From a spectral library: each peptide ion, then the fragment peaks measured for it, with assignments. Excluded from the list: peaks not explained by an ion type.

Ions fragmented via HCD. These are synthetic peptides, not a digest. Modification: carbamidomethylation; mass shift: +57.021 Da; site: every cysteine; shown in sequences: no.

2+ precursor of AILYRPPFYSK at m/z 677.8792
mz: 120.0811, int: 0.05 <imm F>
mz: 129.1023, int: 0.23 <y1-H2O>
mz: 130.0864, int: 0.15 <y1-NH3>
mz: 136.0755, int: 0.32 <imm Y>
mz: 147.1127, int: 0.33 <y1>
mz: 157.1336, int: 0.99 <a2>
mz: 185.1284, int: 0.64 <b2>
mz: 216.1347, int: 0.14 <y2-H2O>
mz: 234.1447, int: 0.53 <y2>
mz: 249.1599, int: 0.09 <int(LY-CO)>
mz: 277.1544, int: 0.04 <int(LY)>
mz: 298.2114, int: 0.18 <b3>
mz: 357.7175, int: 0.03 <b6(2+)>
mz: 397.2070, int: 0.20 <y3>
mz: 433.2568, int: 0.06 <int(LYR)>
mz: 529.2775, int: 0.07 <y8(2+)>
mz: 585.8184, int: 0.52 <y9(2+)>
mz: 589.3773, int: 0.03 <a5>
mz: 617.3774, int: 0.41 <b5>
mz: 633.3567, int: 0.04 <y10-H2O(2+)>
mz: 641.3273, int: 0.04 <y5>
mz: 642.3622, int: 0.18 <y10(2+)>
mz: 668.8732, int: 0.09 <parent-H2O(2+)>
mz: 720.3790, int: 0.07 <y6-H2O>
mz: 738.3832, int: 0.43 <y6>
mz: 894.4819, int: 0.23 <y7>
mz: 958.5497, int: 0.50 <b8>
mz: 1039.5358, int: 0.05 <y8-H2O>
mz: 1040.5110, int: 0.07 <y8-NH3>
mz: 1057.5479, int: 0.65 <y8>
mz: 1093.6168, int: 0.31 <a9>
mz: 1121.6150, int: 0.42 <b9>
mz: 1170.6293, int: 1.00 <y9>
mz: 1180.6521, int: 0.18 <a10>
mz: 1208.6383, int: 0.17 <b10>
Confidence in the match: 0.99